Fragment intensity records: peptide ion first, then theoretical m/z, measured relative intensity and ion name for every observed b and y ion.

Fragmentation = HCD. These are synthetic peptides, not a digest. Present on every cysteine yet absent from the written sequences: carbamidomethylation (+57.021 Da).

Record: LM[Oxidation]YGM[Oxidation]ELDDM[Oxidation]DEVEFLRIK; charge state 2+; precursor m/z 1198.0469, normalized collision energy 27
1067.987 [1.000] [y17(2+)] 676.450 [0.750] [y5] 805.493 [0.667] [y6] 1033.604 [0.667] [y8] 1410.693 [0.583] [y11] 1295.666 [0.500] [y10]
1525.720 [0.500] [y12] 261.127 [0.417] [b2] 416.298 [0.417] [y3] 529.382 [0.333] [y4] 904.561 [0.333] [y7] 986.456 [0.333] [y16(2+)]
757.290 [0.250] [b6] 985.401 [0.250] [b8] 1100.427 [0.250] [b9] 1148.631 [0.250] [y9] 1638.804 [0.250] [y13] 424.190 [0.167] [b3]
481.212 [0.167] [b4] 628.247 [0.167] [b5] 870.374 [0.167] [b7] 1141.505 [0.167] [y18(2+)] 1767.847 [0.167] [y14] 884.427 [0.083] [y14(2+)]
957.945 [0.083] [y15(2+)]

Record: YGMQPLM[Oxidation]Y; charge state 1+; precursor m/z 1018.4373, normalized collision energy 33
539.253 [1.000] [y4] 329.117 [0.760] [y2] 442.201 [0.160] [y3] 480.191 [0.140] [b4] 352.133 [0.110] [b3] 221.092 [0.080] [b2]
690.328 [0.060] [b6] 577.244 [0.050] [b5] 837.363 [0.040] [b7] 667.312 [0.030] [y5]

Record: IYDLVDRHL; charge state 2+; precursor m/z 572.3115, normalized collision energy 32
867.468 [1.000] [y7] 1030.532 [0.410] [y8] 639.357 [0.400] [y5] 752.441 [0.390] [y6] 392.182 [0.330] [b3] 515.769 [0.330] [y8(2+)]
540.289 [0.240] [y4] 425.262 [0.150] [y3] 277.155 [0.120] [b2] 376.724 [0.080] [y6(2+)] 434.238 [0.080] [y7(2+)] 269.161 [0.060] [y2]
506.764 [0.060] [b8(2+)] 875.462 [0.050] [b7] 1012.521 [0.040] [b8] 505.266 [0.030] [b4] 132.102 [0.020] [y1] 719.361 [0.010] [b6]

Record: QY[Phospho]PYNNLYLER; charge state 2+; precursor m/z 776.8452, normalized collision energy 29
1181.595 [1.000] [y9] 591.301 [0.360] [y9(2+)] 372.096 [0.300] [b2] 580.309 [0.230] [y4] 921.479 [0.220] [y7] 807.436 [0.160] [y6]
417.246 [0.120] [y3] 1084.542 [0.100] [y8] 693.393 [0.090] [y5] 175.119 [0.080] [y1] 304.162 [0.070] [y2] 712.816 [0.020] [y10(2+)]
1424.625 [0.020] [y10]

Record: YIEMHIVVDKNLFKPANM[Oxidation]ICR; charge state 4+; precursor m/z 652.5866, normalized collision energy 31
877.402 [1.000] [y7] 439.205 [0.428] [y7(2+)] 777.731 [0.428] [y19(3+)] 277.155 [0.411] [b2] 910.979 [0.357] [y15(2+)] 690.350 [0.322] [y11(2+)]
691.036 [0.286] [y17(3+)] 503.252 [0.232] [y8(2+)] 815.425 [0.196] [y20(3+)] 861.445 [0.196] [y14(2+)] 406.197 [0.179] [b3] 674.297 [0.179] [b5]
967.521 [0.179] [y16(2+)] 576.786 [0.161] [y9(2+)] 633.328 [0.161] [y10(2+)] 734.716 [0.161] [y18(3+)] 754.397 [0.143] [y12(2+)] 787.381 [0.143] [b6]
811.911 [0.143] [y13(2+)] 175.119 [0.125] [y1] 886.449 [0.125] [b7] 1005.497 [0.125] [y8] 448.234 [0.089] [y3] 709.312 [0.089] [y5]
335.150 [0.071] [y2] 728.387 [0.071] [b12(2+)] 780.349 [0.071] [y6] 1100.544 [0.071] [b9] 1152.565 [0.071] [y9] 595.269 [0.054] [y4]
985.518 [0.054] [b8] 1101.571 [0.054] [y18(2+)] 541.610 [0.036] [y13(3+)] 574.632 [0.036] [y14(3+)] 607.655 [0.036] [y15(3+)] 671.845 [0.036] [b11(2+)]
337.652 [0.018] [b5(2+)] 394.194 [0.018] [b6(2+)] 865.969 [0.018] [b14(2+)]

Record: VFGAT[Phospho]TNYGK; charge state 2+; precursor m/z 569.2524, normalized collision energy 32
891.361 [1.000] [y8] 247.144 [0.450] [b2] 519.718 [0.440] [y9(2+)] 582.288 [0.400] [y5] 367.198 [0.240] [y3] 304.166 [0.230] [b3]
481.241 [0.220] [y4] 1038.429 [0.220] [y9] 204.134 [0.180] [y2] 147.113 [0.150] [y1] 834.339 [0.090] [y7] 763.302 [0.070] [y6]
446.184 [0.050] [y8(2+)]

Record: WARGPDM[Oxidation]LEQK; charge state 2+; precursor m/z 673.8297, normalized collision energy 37
683.326 [1.000] [b6] 147.113 [0.550] [y1] 830.361 [0.360] [b7] 1072.488 [0.280] [b9] 275.171 [0.260] [y2] 414.225 [0.180] [b3]
415.684 [0.180] [b7(2+)] 943.445 [0.180] [b8] 404.214 [0.070] [y3] 517.298 [0.070] [y4] 342.167 [0.050] [b6(2+)] 664.333 [0.050] [y5]
1200.547 [0.050] [b10] 471.246 [0.040] [b4] 472.226 [0.040] [b8(2+)]

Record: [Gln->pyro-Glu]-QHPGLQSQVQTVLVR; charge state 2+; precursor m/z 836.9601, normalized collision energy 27
712.915 [1.000] [y13(2+)] 1029.605 [0.210] [y9] 1157.664 [0.150] [y10] 644.315 [0.110] [b6] 249.098 [0.100] [b2] 175.119 [0.090] [y1]
516.257 [0.090] [b5] 715.446 [0.090] [y6] 814.515 [0.080] [y7] 942.573 [0.070] [y8] 387.271 [0.060] [y3] 403.172 [0.060] [b4]
1424.822 [0.060] [y13] 587.388 [0.040] [y5] 731.347 [0.040] [b7] 1270.748 [0.040] [y11] 1327.769 [0.040] [y12] 859.406 [0.030] [b8]
1086.533 [0.030] [b10] 274.187 [0.020] [y2] 486.340 [0.020] [y4] 958.474 [0.020] [b9] 1399.733 [0.020] [b13] 1498.801 [0.020] [b14]
346.151 [0.010] [b3] 1286.649 [0.010] [b12]

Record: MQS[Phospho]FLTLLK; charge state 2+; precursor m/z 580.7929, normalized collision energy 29
901.479 [1.000] [y7] 260.106 [0.720] [b2] 474.329 [0.660] [y4] 147.113 [0.590] [y1] 734.481 [0.500] [y6] 587.413 [0.460] [y5]
260.197 [0.400] [y2] 373.281 [0.390] [y3] 515.273 [0.290] [y8(2+)] 427.105 [0.110] [b3]

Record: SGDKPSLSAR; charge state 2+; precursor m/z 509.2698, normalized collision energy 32
630.357 [1.000] [y6] 379.730 [0.090] [y7(2+)] 533.304 [0.060] [y5] 175.119 [0.050] [y1] 260.088 [0.040] [b3] 315.682 [0.030] [y6(2+)]
388.183 [0.030] [b4] 465.754 [0.030] [y9(2+)] 145.061 [0.020] [b2] 333.188 [0.020] [y3] 437.243 [0.020] [y8(2+)] 446.272 [0.020] [y4]
758.452 [0.020] [y7] 485.235 [0.010] [b5] 873.479 [0.010] [y8]

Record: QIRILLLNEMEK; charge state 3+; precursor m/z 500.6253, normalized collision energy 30
650.281 [1.000] [y5] 763.365 [0.780] [y6] 737.503 [0.710] [b6] 624.419 [0.640] [b5] 876.450 [0.310] [y7] 511.335 [0.300] [b4]
407.196 [0.260] [y3] 147.113 [0.230] [y1] 276.155 [0.200] [y2] 536.238 [0.200] [y4] 629.863 [0.130] [y10(2+)] 312.713 [0.120] [b5(2+)]
398.251 [0.100] [b3] 369.255 [0.090] [b6(2+)] 850.587 [0.080] [b7] 256.171 [0.040] [b4(2+)] 686.405 [0.040] [y11(2+)] 382.186 [0.030] [y6(2+)]
677.382 [0.030] [b11(2+)]

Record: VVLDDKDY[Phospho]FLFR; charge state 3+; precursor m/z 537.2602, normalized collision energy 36
940.396 [1.000] [y6] 592.263 [0.860] [y8(2+)] 825.370 [0.540] [y5] 649.776 [0.480] [y9(2+)] 175.119 [0.470] [y1] 534.749 [0.430] [y7(2+)]
706.318 [0.430] [y10(2+)] 199.144 [0.360] [b2] 322.187 [0.270] [y2] 582.340 [0.260] [y4] 1183.518 [0.170] [y8] 1298.545 [0.130] [y9]
435.271 [0.120] [y3] 755.853 [0.070] [y11(2+)] 1068.491 [0.070] [y7]

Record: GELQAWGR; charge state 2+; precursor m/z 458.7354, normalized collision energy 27
489.257 [1.000] [y4] 617.315 [0.730] [y5] 730.399 [0.410] [y6] 187.071 [0.360] [b2] 418.220 [0.340] [y3] 232.140 [0.200] [y2]
300.155 [0.200] [b3] 365.703 [0.160] [y6(2+)] 175.119 [0.060] [y1] 309.161 [0.040] [y5(2+)] 499.251 [0.030] [b5] 428.214 [0.020] [b4]

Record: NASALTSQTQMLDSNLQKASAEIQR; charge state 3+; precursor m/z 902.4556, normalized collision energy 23
1125.063 [1.000] [y20(2+)] 1074.539 [0.631] [y19(2+)] 1181.605 [0.446] [y21(2+)] 966.994 [0.354] [y17(2+)] 186.087 [0.308] [b2] 1260.640 [0.308] [y23(2+)]
1217.124 [0.261] [y22(2+)] 344.156 [0.215] [b4] 457.241 [0.200] [b5] 1031.023 [0.169] [y18(2+)] 852.441 [0.154] [y15(2+)] 916.470 [0.138] [y16(2+)]
558.288 [0.123] [b6] 774.410 [0.092] [y7] 786.921 [0.092] [y14(2+)] 273.119 [0.077] [b3] 703.373 [0.077] [y6] 730.379 [0.077] [y13(2+)]
672.865 [0.062] [y12(2+)] 874.427 [0.046] [b9] 1344.723 [0.046] [y12] 175.119 [0.031] [y1] 416.262 [0.031] [y3] 545.304 [0.031] [y4]
616.341 [0.031] [y5] 645.320 [0.031] [b7] 773.379 [0.031] [b8] 1133.526 [0.031] [b11] 303.178 [0.015] [y2] 451.756 [0.015] [y8(2+)]
629.349 [0.015] [y11(2+)] 1002.485 [0.015] [b10] 1030.564 [0.015] [y9]